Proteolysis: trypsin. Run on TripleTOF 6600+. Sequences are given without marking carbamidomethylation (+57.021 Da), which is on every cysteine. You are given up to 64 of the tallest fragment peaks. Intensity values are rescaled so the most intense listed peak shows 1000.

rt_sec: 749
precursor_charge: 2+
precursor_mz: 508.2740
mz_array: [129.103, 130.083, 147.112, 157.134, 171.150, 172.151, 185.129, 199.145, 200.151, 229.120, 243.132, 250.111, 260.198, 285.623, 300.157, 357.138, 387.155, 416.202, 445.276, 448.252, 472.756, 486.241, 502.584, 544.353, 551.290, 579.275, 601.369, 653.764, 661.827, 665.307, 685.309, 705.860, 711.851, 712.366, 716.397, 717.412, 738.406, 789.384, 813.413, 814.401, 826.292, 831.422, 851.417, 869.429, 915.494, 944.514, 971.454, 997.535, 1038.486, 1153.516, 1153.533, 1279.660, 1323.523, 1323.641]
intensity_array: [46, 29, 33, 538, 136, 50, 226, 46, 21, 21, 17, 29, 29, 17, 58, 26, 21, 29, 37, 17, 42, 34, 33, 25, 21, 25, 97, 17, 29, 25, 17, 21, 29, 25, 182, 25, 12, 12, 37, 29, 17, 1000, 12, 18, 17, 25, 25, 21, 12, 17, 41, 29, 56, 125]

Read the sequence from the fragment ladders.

Neutral precursor mass: 1014.533 Da, from m/z 508.2740 at charge 2+.

y series | from C-terminus | start H2O + H+ (19.018):
y1 147.112: +128.094 = K
y2 260.198: +113.086 = L/I
y4 445.276: +185.078 = a gap that could be A + N, or G + Q
y5 544.353: +99.077 = V
y6 601.369: +57.016 = G
y7 716.397: +115.028 = D
y8 831.422: +115.025 = D
y9 944.514: +113.092 = L/I
Taking the last y ion from MH+ leaves 71.03 = A

b series from the N-terminal end, starting value H+ (1.007):
b2 185.129: +184.122 = a gap that could be A + L/I
b3 300.157: +115.028 = D
b ion 685.309: +385.152 = unidentified residues
b ion 869.429: +184.120 = a gap that could be A + L/I
From: last b ion; to: whole peptide (MH+ - H2O); difference: 128.10 = K

The complement of y 445.276 lies 114.04 from b 685.309: N
The complement of y 260.198 lies 71.04 from b 685.309: A

Match = AIDDGVNAIK, mass (calc.) = 1014.535 Da. Note that the steps do not separate L from I.

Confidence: very strong
Fragment assignments: 129.103 = y1-H2O, 147.112 = y1, 157.134 = a2, 185.129 = b2, 229.120 = ID internal, 260.198 = y2, 300.157 = b3, 387.155 = DDGV internal, 445.276 = y4, 472.756 = y9(2+), 544.353 = y5, 601.369 = y6, 685.309 = b7, 716.397 = y7, 813.413 = y8-H2O, 814.401 = y8-NH3, 831.422 = y8, 851.417 = b9-H2O, 869.429 = b9, 944.514 = y9